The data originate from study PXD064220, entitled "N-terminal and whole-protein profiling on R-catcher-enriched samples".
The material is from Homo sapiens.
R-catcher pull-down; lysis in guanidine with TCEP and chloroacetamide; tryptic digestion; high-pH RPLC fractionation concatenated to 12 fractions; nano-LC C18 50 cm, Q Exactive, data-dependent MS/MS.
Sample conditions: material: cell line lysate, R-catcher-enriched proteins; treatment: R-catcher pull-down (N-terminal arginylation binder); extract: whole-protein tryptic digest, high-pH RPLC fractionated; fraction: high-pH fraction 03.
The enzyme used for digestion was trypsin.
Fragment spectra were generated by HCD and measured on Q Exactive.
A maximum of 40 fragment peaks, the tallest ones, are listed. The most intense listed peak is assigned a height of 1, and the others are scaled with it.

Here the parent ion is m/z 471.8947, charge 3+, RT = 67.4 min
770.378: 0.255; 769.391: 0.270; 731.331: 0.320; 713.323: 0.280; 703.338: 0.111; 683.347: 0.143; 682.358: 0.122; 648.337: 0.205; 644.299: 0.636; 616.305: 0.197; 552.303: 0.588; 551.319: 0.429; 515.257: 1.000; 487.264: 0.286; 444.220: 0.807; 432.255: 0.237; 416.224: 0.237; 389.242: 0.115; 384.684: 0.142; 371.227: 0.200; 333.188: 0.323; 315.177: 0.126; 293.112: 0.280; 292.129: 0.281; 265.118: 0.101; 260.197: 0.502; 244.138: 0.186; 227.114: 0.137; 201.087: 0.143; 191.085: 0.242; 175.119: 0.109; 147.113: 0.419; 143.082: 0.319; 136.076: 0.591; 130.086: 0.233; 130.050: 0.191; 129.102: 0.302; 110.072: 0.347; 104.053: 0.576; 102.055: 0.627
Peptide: SRAEAESMYQ(deam)IK
Confidence: 98%
Not ruled out: -
Mods: deamidation on Q10 | Precursor error: +1.2 ppm | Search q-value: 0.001 | Neutral mass: 1412.662 Da | Order not fixed by the main ion series: S1-R2
Marked peaks: 147.11 [y1]; 260.20 [y2]; 389.24 [y3]; 552.30 [y4]; 683.35 [y5]; 770.38 [y6]; 244.14 [b2]; 315.18 [b3]; 444.22 [b4]; 515.26 [b5]; 644.30 [b6]; 731.33 [b7]; 129.10 [y1-H2O]; 130.09 [y1-NH3]; 371.23 [y3-H2O]; 227.11 [b2-NH3]; 713.32 [b7-H2O]; 416.22 [a4]; 487.26 [a5]; 616.31 [a6]; 703.34 [a7]; 201.09 [int. AE]; 265.12 [int. YQ(deam)-CO]; 293.11 [int. YQ(deam)]; 102.06 [immonium E]; 104.05 [immonium M]; 136.08 [immonium Y]